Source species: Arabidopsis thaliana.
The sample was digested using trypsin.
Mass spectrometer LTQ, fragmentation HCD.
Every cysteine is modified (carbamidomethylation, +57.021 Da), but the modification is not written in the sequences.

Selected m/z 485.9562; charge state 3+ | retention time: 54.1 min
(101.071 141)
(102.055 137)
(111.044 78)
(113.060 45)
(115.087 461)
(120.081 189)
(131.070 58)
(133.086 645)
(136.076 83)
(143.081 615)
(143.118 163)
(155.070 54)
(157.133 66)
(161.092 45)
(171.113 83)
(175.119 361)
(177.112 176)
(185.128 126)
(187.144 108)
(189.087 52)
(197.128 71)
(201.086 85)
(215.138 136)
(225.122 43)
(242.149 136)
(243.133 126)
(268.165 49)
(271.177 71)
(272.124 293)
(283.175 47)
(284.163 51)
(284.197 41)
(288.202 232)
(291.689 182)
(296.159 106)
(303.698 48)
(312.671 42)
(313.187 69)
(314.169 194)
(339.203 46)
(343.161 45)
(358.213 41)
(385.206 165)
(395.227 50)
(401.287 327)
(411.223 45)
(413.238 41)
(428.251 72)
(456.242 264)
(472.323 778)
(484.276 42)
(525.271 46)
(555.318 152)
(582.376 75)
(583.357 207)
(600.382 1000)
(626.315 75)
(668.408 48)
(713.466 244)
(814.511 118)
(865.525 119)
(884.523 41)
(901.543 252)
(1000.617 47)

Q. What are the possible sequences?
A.
- AAELAVSTLQALLR, probability 99%

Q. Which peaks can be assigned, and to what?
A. 101.071 = imm. Q; 102.055 = imm. E; 115.087 = a2; 143.081 = b2; 143.118 = internal AV-CO; 157.133 = internal LA-CO; 161.092 = internal ST-CO; 171.113 = internal AV; 175.119 = y1; 185.128 = internal LA; 187.144 = internal TL-CO; 189.087 = internal ST; 197.128 = internal TL-H2O; 201.086 = internal AE; 215.138 = internal TL; 225.122 = internal EL-H2O; 242.149 = internal LQ; 243.133 = internal EL; 271.177 = y2-NH3; 272.124 = b3; 284.197 = internal LAV; 288.202 = y2; 296.159 = internal AEL-H2O; 313.187 = internal LQA; 314.169 = internal AEL; 385.206 = b4; 401.287 = y3; 413.238 = internal ELAV; 428.251 = a5; 456.242 = b5; 472.323 = y4; 555.318 = b6; 583.357 = y5-NH3; 600.382 = y5; 713.466 = y6; 814.511 = y7; 884.523 = y8-NH3; 901.543 = y8; 1000.617 = y9